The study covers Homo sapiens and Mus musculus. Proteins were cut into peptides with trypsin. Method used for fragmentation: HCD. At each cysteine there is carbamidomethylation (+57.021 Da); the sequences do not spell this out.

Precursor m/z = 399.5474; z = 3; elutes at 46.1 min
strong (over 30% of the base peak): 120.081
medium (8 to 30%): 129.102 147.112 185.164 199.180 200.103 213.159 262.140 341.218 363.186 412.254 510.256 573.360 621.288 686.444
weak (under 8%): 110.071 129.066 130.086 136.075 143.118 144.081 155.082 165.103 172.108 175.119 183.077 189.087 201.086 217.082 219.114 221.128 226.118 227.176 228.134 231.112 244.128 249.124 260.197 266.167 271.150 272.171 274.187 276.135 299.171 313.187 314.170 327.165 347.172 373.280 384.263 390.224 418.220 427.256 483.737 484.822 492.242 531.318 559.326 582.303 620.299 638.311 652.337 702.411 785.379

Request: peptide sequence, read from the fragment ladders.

The precursor, m/z 399.5474 with charge state 3+, has neutral mass 1195.620 Da.

Series: y; read from: C-terminus; start: water plus a proton (19.018):
y1 147.112: +128.094 = K
y2 262.140: +115.028 = D
y3 363.186: +101.046 = T
y4 510.256: +147.070 = F
y5 638.311: +128.055 = Q
y6 785.379: +147.068 = F
From the last y ion to the intact peptide (MH+): 411.25 = a gap that this step does not resolve

We read the b series from the N-terminus, starting from a proton (1.007):
b2 213.159: +212.152 = possibly L/I + V
b3 341.218: +128.059 = Q
b4 412.254: +71.036 = A
b5 559.326: +147.072 = F

Partial sequence: (212.152 Da)QAFQFTDK.

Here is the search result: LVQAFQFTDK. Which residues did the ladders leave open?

Gap 212.152 -> LV (212.152)
The peptide's calculated mass is 1195.624 Da.

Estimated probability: 99%
Marked peaks: imm F at 120.081, y1-H2O at 129.102, y1-NH3 at 130.086, y1 at 147.112, int QA-CO at 172.108, a2 at 185.164, int TD-CO at 189.087, int QA at 200.103, b2 at 213.159, int TD at 217.082, int AF at 219.114, int FT-CO at 221.128, int VQ at 228.134, int FT-H2O at 231.112, y2-H2O at 244.128, int FT at 249.124, y2 at 262.140, int FQ at 276.135, int VQA at 299.171, b3 at 341.218, int QAF at 347.172, y3 at 363.186, b4 at 412.254, y8-H2O++ at 483.737, y4-H2O at 492.242, y4 at 510.256, b5 at 559.326, y5-H2O at 620.299, y5-NH3 at 621.288, y5 at 638.311, y6 at 785.379